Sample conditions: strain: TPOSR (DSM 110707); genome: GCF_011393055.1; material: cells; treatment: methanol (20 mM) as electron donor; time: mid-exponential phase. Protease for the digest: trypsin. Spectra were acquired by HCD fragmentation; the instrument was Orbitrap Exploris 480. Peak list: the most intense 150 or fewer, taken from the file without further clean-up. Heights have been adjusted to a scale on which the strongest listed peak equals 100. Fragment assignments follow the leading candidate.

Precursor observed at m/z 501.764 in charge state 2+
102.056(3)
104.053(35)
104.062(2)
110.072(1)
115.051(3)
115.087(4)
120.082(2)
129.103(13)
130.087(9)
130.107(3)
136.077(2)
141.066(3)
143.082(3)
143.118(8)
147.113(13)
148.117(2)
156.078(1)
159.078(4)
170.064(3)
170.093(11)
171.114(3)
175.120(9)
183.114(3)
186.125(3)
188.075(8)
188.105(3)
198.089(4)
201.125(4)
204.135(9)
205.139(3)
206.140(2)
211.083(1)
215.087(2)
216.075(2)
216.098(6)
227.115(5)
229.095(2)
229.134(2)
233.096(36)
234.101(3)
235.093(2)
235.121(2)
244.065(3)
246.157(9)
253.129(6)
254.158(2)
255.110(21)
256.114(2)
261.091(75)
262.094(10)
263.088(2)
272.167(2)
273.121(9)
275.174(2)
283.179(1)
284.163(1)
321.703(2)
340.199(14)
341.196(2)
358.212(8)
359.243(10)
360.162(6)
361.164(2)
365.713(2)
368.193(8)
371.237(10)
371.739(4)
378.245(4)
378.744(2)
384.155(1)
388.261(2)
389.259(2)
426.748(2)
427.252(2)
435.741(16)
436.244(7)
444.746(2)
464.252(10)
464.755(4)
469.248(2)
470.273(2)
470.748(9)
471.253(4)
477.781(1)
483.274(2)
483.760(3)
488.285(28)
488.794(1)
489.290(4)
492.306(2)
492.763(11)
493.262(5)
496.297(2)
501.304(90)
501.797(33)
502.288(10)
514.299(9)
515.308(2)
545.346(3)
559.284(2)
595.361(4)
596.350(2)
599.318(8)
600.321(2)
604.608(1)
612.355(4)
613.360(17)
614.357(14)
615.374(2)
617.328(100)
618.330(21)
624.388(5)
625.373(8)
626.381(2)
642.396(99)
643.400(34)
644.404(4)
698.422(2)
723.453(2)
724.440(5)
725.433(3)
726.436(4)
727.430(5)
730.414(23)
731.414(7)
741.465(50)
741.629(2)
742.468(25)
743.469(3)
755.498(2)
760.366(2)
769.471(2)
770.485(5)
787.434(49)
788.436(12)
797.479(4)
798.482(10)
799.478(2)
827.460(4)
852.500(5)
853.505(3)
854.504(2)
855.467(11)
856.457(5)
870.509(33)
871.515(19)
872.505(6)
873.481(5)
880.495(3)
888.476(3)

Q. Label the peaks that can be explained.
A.
175.120 → y(1) +R
246.157 → y(2) +A
359.243 → y(3) +I
488.285 → y(4) +E
617.328 → y(5) +E
730.414 → y(6) +I
365.713 → y(6)²⁺
787.434 → y(7) +G
888.476 → y(8) +T
444.746 → y(8)²⁺
115.051 → b(2) +GG
216.098 → b(3) +T
273.121 → b(4) +G
229.134 → y(2)-NH3
470.273 → y(4)-H2O
599.318 → y(5)-H2O
435.741 → y(8)-H2O²⁺
464.252 → y(9)-H2O²⁺
198.089 → b(3)-H2O
255.110 → b(4)-H2O
368.193 → b(5)-H2O
188.105 → a(3)
492.763 → p-H2O²⁺
102.056 → imm. E
256.114 → b(4)-H2O M+1
436.244 → y(8)-H2O²⁺ M+1
464.755 → y(9)-H2O²⁺ M+1
489.290 → y(4) M+1
493.262 → p-H2O²⁺ M+1
600.321 → y(5)-H2O M+1
618.330 → y(5) M+1
731.414 → y(6) M+1
788.436 → y(7) M+1

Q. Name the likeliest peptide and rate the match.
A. GGTGIEEIAR (fairly confident)

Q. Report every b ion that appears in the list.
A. b2, b3 and b4.